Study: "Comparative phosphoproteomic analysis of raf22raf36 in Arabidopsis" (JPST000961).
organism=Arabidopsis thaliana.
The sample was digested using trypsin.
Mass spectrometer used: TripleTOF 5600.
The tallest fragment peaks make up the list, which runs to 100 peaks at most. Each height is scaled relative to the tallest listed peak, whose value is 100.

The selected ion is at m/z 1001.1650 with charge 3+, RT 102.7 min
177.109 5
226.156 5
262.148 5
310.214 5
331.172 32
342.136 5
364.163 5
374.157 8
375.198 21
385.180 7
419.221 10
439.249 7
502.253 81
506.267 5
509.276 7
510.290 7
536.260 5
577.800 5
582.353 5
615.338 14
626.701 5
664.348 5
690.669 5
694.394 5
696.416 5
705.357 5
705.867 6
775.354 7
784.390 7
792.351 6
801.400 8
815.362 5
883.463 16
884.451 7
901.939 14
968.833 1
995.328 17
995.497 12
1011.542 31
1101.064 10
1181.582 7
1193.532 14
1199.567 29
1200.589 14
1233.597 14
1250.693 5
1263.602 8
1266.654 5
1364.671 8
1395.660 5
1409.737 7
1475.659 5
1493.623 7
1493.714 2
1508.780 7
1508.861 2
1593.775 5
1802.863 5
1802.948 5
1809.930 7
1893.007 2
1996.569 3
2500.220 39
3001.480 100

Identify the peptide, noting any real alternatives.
{"KPEDSQVVNTTPLVETAT[Phospho]PIADIPEEK": "highly likely"}

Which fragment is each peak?
b2 at 226.16; int(PLV) at 310.21; int(PED) at 342.14; y4 at 502.25; y9(2+) at 506.27; int(PIADI) at 510.29; y5 at 615.34; b13(2+) at 705.36; b13(2+)+i at 705.87; b7 at 784.39; y7 at 801.40; b8 at 883.46; y16(2+) at 901.94; p-NH3(3+) at 995.50; y9 at 1011.54; b20(2+) at 1101.06; b11-H2O at 1181.58; b11 at 1199.57; b11+i at 1200.59; y11 at 1263.60; y23(2+) at 1266.65; y12 at 1364.67; y13-H3PO4 at 1395.66; b13 at 1409.74; y13-H2O at 1475.66; y13 at 1493.71; b14 at 1508.78; y16 at 1802.86; b17 at 1809.93; b18-H3PO4 at 1893.01; b23 at 2500.22; p at 3001.48

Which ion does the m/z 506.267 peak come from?
The peak at m/z 506.267 is assigned to y9(2+), which represents the last 9 residues (PIADIPEEK), charge 2+.

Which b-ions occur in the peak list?
b2, b7, b8, b11, b13, b14, b17, b20 and b23.

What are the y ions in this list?
y4, y5, y7, y9, y11, y12, y13, y16 and y23.

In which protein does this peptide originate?
Dehydrin ERD10 (ERD10, P42759), residues 204 to 230; the same sequence is also encoded elsewhere (other genes: 2).